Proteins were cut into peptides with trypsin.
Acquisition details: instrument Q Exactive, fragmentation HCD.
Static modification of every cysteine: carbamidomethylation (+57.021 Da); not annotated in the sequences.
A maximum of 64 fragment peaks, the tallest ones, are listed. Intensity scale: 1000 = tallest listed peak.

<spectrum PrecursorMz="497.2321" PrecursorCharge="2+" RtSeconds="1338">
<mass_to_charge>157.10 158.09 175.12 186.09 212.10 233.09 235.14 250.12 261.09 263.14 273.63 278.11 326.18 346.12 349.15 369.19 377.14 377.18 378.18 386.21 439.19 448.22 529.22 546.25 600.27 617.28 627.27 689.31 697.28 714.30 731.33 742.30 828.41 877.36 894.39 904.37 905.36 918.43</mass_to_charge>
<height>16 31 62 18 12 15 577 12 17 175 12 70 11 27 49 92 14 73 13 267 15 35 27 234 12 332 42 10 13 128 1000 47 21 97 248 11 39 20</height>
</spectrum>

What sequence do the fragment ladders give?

The precursor ion (m/z 497.2321, charge 2+) has a neutral mass of 992.450 Da.

y ions: C-terminus first, starting mass water plus a proton (19.018):
y1 175.12: +156.10 = R
y3 386.21: +211.09 = a gap, perhaps N + P
y4 546.25: +160.04 = C(+57.02)
y5 617.28: +71.03 = A
y6 731.33: +114.05 = N
y7 894.39: +163.06 = Y
Mass difference, last y ion to MH+: 99.07 = V

b-ion series, N-terminus onward, starting at 1.007 (a proton):
b2 263.14: +262.13 = a gap, perhaps V + Y
b3 377.18: +114.04 = N
b4 448.22: +71.04 = A

Partial sequence: VYNAC[gap 211.09]R.

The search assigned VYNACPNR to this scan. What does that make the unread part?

The gap of 211.09 is PN, calculated 211.096.
Total: 992.450 Da calculated, 992.450 Da from the precursor.

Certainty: firm
Peaks accounted for:
158.09	y1-NH3+
175.12	y1+
186.09	internal NA
212.10	internal PN
235.14	a2+
250.12	internal YN-CO
263.14	b2+
273.63	y4++
278.11	internal YN
346.12	internal NAC
349.15	internal YNA
369.19	y3-NH3+
377.18	b3+
386.21	y3+
439.19	y7-NH3++
448.22	b4+
529.22	y4-NH3+
546.25	y4+
617.28	y5+
714.30	y6-NH3+
731.33	y6+
877.36	y7-NH3+
894.39	y7+